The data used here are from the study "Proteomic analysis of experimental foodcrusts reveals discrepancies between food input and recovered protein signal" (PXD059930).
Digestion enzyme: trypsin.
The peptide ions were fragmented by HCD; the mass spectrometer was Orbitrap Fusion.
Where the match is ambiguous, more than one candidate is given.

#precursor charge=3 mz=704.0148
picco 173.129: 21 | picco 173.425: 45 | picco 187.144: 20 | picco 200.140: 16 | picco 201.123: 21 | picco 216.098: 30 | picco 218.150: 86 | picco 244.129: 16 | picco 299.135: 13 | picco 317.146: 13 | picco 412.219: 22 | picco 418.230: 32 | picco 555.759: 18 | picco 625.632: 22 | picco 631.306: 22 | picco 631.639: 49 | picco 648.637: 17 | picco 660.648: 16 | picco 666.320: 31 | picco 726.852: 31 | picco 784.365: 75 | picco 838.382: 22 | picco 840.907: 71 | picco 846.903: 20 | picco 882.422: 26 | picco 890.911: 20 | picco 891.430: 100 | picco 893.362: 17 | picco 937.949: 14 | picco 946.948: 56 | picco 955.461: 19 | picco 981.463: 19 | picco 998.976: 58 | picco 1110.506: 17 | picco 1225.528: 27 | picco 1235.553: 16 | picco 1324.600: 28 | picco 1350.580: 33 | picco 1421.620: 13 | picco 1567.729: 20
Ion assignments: 218.150 y2, 418.230 y4, 981.463 y8, 1110.506 y9, 555.759 y9(2+), 1225.528 y10, 1324.600 y11, 726.852 y12(2+), 1567.729 y13, 784.365 y13(2+), 840.907 y14(2+), 891.430 y15(2+), 955.461 y16(2+), 998.976 y17(2+), 666.320 y17(3+), 201.123 b2, 846.903 b14(2+), 882.422 b15(2+), 946.948 b16(2+), 200.140 y2-18, 412.219 b4-18, 937.949 b16-18(2+), 173.129 a2, 216.098 internal-SQ, 244.129 internal-DK, 299.135 internal-SQT-18, 317.146 internal-SQT
First choice: LSQTIDKVDEERYDAEAK, very high
Elemental formula: C89H144N24O35 | Error: -0.0 ppm | Protein's organism: Salmo salar | Order not fixed by the main ion series: E11-D14, A17-K18